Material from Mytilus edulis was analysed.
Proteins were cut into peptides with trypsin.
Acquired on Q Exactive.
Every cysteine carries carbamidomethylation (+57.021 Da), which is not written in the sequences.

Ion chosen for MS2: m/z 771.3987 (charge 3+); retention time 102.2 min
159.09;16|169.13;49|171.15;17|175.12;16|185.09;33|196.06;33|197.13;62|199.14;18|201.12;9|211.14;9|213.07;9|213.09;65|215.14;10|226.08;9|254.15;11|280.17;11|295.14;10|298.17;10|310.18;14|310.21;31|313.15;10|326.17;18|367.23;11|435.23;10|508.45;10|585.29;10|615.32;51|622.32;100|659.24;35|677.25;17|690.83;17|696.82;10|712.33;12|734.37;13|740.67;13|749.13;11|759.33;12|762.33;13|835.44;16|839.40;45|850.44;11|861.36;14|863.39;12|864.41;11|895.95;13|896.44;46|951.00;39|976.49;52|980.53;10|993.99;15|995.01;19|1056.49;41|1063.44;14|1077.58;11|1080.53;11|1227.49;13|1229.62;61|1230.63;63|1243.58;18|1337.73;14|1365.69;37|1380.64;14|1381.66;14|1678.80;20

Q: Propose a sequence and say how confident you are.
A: DPIPVLPTVHYNMGGVPTNYK
P(correct): 99%

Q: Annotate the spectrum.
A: 310.18 -> y2, 622.32 -> y5, 835.44 -> y8, 1080.53 -> y10, 1243.58 -> y11, 1380.64 -> y12, 690.83 -> y12^2, 839.40 -> y15^2, 895.95 -> y16^2, 993.99 -> y18^2, 213.09 -> b2, 326.17 -> b3, 185.09 -> a2, 298.17 -> a3, 254.15 -> GVP internal, 295.14 -> PTN-18 internal, 310.21 -> IPV internal, 313.15 -> PTN internal, 435.23 -> PTVH internal

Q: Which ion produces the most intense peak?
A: The peak at m/z 622.32 is the ion y5, which here means the last 5 residues (PTNYK), charge 1+.

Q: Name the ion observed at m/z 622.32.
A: At m/z 622.32 the ion is y5, which denotes the last 5 residues (PTNYK), charge 1+.